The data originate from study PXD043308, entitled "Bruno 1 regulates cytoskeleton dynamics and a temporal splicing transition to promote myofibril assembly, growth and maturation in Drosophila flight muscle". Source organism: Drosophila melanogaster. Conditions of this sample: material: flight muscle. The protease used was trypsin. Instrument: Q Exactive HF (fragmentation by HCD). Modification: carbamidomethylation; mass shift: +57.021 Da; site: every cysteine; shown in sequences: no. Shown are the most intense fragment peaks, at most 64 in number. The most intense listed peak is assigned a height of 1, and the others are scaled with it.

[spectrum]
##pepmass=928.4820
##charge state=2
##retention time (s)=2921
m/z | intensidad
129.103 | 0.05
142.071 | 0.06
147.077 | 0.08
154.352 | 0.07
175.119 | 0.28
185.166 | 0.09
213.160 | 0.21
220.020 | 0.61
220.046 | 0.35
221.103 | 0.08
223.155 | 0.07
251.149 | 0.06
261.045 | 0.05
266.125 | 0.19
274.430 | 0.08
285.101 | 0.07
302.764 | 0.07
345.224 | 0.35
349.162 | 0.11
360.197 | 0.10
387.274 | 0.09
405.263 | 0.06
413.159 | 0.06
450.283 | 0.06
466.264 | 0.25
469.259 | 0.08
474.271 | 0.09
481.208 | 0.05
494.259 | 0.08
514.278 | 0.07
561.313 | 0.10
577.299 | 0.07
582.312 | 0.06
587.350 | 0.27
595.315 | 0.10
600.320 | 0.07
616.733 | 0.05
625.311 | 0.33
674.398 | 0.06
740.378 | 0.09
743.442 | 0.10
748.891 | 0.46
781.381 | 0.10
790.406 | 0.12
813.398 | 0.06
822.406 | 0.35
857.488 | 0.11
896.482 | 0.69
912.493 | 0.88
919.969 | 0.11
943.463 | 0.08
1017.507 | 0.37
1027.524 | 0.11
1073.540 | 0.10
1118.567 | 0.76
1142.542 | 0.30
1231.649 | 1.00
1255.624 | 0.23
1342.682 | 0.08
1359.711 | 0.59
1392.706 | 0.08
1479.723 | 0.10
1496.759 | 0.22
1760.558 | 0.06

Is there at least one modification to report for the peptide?
Affirmative: oxidation on M3.

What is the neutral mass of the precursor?
Neutral mass: 1854.949 Da; formula: (m/z − 1.00728) × 2.

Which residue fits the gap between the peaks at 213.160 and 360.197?
The gap amounts to 147.037; the matching residue is methionine (M) with oxidation at residue mass 147.035.

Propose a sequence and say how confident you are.
LVM(+15.99)HQLTCNGVLEGIR [99%]

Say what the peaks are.
ion	m/z
y1	175.119
y3	345.224
y4	474.271
y5	587.350
y7	743.442
y8	857.488
y9	1017.507
y10	1118.567
y11	1231.649
y12	1359.711
y13	1496.759
y13²⁺	748.891
y14²⁺	822.406
b2	213.160
b3	360.197
b5	625.311
y12-NH3	1342.682
y13-NH3	1479.723
y13-NH3²⁺	740.378
y14-CH4SO²⁺	790.406
y14-H2O²⁺	813.398
b5-CH4SO	561.313
b6-CH4SO	674.398
a2	185.166
parent-CH4SO²⁺	896.482
parent-NH3²⁺	919.969
internal HQ	266.125
internal M(+15.99)H	285.101
internal M(+15.99)HQ	413.159

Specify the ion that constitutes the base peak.
Assignment for m/z 1231.649: y11, i.e. the last 11 residues (LTCNGVLEGIR), charge 1+.